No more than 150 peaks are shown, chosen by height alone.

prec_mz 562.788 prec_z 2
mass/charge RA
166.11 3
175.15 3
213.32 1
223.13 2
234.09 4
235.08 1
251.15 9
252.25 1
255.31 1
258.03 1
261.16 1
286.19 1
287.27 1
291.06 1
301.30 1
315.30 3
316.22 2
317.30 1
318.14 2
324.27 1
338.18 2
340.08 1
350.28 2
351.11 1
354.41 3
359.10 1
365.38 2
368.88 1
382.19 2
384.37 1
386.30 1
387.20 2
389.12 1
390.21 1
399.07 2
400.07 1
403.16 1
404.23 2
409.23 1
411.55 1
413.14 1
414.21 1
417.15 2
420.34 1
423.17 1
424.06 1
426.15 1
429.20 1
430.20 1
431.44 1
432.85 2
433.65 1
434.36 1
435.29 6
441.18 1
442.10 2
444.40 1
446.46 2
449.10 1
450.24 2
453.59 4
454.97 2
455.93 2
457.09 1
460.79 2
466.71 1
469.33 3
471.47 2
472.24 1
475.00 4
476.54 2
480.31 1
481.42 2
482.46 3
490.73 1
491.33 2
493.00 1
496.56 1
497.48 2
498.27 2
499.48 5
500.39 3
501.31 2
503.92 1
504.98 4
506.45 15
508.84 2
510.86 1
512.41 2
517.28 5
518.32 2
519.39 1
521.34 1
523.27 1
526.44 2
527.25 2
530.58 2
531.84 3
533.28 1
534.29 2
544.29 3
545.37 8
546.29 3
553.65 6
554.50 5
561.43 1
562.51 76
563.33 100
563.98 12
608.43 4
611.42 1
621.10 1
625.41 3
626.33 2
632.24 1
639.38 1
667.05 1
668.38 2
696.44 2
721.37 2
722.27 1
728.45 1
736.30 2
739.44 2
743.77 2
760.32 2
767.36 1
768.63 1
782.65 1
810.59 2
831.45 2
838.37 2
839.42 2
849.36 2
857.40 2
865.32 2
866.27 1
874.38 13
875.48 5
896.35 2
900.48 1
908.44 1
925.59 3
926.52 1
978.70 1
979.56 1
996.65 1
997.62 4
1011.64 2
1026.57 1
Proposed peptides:
#1 IHNQDIQEK [99%]
Elemental formula: C47H77N15O17 | Bonds covered: 7 of 8 | Observed mass: 1123.561 Da
Explained peaks: 506.45 (y8++) | 874.38 (y7) | 251.15 (b2) | 553.65 (parent-H2O++) | 875.48 (y7 isotope) | 517.28 (y4) | 760.32 (y6) | 404.23 (y3) | 849.36 (b7) | 223.13 (a2) | 518.32 (y4 isotope) | 721.37 (b6) | 831.45 (b7-H2O) | 365.38 (b3) | 632.24 (y5) | 386.30 (y3-H2O) | 722.27 (b6 isotope)

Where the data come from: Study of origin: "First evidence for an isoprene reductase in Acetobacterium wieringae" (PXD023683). Experimental condition: organism: enrichment culture (Acetobacterium wieringae and Comamonas sp.); material: cells; medium: H2/bicarbonate minimal medium; treatment: no isoprene; time: 10 days. The proteins underwent trypsin digestion. Instrument and fragmentation method: Orbitrap Fusion Lumos, HCD. Fragment m/z values are accurate only to about 0.5.